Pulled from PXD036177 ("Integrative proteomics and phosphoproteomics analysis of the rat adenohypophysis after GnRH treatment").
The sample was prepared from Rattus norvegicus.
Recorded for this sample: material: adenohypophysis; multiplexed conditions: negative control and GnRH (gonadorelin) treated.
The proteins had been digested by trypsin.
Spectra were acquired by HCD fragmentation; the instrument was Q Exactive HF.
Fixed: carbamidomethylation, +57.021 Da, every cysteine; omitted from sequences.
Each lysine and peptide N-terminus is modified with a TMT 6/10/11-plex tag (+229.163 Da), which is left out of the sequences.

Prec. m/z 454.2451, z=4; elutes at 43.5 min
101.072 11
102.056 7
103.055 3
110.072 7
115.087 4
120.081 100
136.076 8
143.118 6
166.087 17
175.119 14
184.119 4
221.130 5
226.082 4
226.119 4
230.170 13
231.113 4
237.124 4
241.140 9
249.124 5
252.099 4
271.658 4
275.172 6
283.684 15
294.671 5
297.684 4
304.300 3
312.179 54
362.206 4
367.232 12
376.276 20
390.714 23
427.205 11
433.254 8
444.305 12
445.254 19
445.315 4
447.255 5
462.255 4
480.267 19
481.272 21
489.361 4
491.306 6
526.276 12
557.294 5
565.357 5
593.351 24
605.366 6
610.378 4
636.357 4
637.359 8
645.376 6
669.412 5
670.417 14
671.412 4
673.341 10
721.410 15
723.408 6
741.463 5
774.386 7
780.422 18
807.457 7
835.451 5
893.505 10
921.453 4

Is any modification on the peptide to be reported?
No.

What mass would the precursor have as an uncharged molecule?
That works out to 1812.951 Da: (m/z − 1.00728) × 4.

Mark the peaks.
120.081 immonium F
312.179 y2
390.714 b5²⁺
481.272 b2
780.422 b5
175.119 y1
230.170 whole tag
367.232 b1
526.276 y4
427.205 y3
673.341 y5
893.505 b6
241.140 b2²⁺
774.386 y6
110.072 immonium H
102.056 immonium E
723.408 b4
249.124 internal FT
447.255 b6²⁺
221.130 internal FT-CO
184.119 b1²⁺
921.453 y7
297.684 b3²⁺
231.113 internal FT-H2O
362.206 b4²⁺

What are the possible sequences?
HNIEGIFTFVDHR
Confidence in the match: secure, 99%

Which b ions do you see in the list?
b1, b2, b3, b4, b5 and b6.

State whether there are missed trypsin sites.
No site was missed.

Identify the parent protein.
Aryl hydrocarbon receptor nuclear translocator (Arnt, P41739), residues 367 to 379.

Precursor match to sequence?
The calculated m/z comes out at 454.2441, for an error of +2.1 ppm.